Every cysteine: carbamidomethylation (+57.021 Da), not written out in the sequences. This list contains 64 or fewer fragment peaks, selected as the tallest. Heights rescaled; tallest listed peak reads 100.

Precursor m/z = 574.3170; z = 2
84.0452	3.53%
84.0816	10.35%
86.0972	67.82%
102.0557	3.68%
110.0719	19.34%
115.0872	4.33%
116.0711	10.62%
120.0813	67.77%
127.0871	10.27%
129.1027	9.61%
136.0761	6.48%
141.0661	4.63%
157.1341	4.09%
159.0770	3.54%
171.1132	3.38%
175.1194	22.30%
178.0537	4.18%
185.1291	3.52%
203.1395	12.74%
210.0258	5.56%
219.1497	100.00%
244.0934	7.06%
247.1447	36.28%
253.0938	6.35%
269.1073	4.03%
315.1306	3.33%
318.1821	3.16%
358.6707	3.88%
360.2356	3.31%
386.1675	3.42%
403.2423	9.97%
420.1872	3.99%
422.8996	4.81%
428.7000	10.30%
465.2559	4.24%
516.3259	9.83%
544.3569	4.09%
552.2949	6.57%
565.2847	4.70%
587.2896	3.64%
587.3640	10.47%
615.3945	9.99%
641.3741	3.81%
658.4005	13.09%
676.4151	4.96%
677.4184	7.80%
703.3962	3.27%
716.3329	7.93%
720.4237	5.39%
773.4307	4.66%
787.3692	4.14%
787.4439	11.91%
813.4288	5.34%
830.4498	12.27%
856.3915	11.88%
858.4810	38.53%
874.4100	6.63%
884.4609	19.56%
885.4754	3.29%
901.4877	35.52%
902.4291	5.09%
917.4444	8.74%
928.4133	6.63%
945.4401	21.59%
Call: FVAGDAALGK(+43.01)R
Estimated confidence: good
Alternative assignments: none
Mods: carbamylation on K10; Elemental formula: C50H82N16O15; Share of listed intensity explained: 57%; Bond coverage: 8 of 10; From protein: Putative (Glutamate-ammonia-ligase) adenylyltransferase, subunit A (Modular protein) (NITINOP_1785, A0A0S4KUA4)
Matched peaks: 175.1194 -> y1; 403.2423 -> y3; 516.3259 -> y4; 587.3640 -> y5; 658.4005 -> y6; 773.4307 -> y7; 830.4498 -> y8; 901.4877 -> y9; 247.1447 -> b2; 318.1821 -> b3; 641.3741 -> y6-NH3; 813.4288 -> y8-NH3; 884.4609 -> y9-NH3; 219.1497 -> a2; 157.1341 -> int(AL-CO); 171.1132 -> int(VA); 185.1291 -> int(AL); 244.0934 -> int(AGD); 315.1306 -> int(AGDA); 86.0972 -> L/I immonium; 120.0813 -> F immonium

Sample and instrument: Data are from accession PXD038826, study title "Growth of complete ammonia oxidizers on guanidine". The material is from Candidatus Nitrospira inopinata. Peptides were generated by digestion with trypsin. MS2 spectra: HCD, acquired on Q Exactive HF.